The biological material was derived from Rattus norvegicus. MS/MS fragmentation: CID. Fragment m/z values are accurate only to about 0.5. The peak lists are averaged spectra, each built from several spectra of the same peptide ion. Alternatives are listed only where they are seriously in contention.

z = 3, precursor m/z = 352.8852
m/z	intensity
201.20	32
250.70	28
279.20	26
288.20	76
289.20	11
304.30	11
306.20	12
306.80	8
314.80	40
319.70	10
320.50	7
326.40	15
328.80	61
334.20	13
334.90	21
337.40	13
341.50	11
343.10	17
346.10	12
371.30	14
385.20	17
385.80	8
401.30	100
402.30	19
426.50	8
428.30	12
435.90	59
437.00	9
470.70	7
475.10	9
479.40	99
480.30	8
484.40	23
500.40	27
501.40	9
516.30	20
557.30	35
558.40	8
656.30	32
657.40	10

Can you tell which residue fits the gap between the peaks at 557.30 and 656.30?
A gap of 99.00 fits valine (V), residue mass 99.07.

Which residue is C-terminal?
R, arginine.

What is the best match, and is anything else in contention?
VKEAEVIIR - very high, 99%

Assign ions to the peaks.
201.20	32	y3++
250.70	28	y4++
279.20	26	b5++
288.20	76	y2+
289.20	11	unassigned
304.30	11	unassigned
306.20	12	unassigned
306.80	8	unassigned
314.80	40	unassigned
319.70	10	unassigned
320.50	7	unassigned
326.40	15	unassigned
328.80	61	b6++
334.20	13	unassigned
334.90	21	unassigned
337.40	13	unassigned
341.50	11	unassigned
343.10	17	unassigned
346.10	12	unassigned
371.30	14	unassigned
385.20	17	b7++
385.80	8	unassigned
401.30	100	y3+
402.30	19	y3+ isotope
426.50	8	unassigned
428.30	12	b4+
435.90	59	unassigned
437.00	9	unassigned
470.70	7	unassigned
475.10	9	unassigned
479.40	99	y8++
480.30	8	unassigned
484.40	23	unassigned
500.40	27	y4+
501.40	9	y4+ isotope
516.30	20	unassigned
557.30	35	b5+
558.40	8	b5+ isotope
656.30	32	b6+
657.40	10	b6+ isotope

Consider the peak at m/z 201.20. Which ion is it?
m/z 201.20 = y3++; the last 3 residues (IIR), charge 2+.

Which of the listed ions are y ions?
y2, y3, y4 and y8.

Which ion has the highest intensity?
Ion y3+ is the peak at m/z 401.30: the last 3 residues (IIR), charge 1+.

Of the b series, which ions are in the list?
b4, b5, b6 and b7.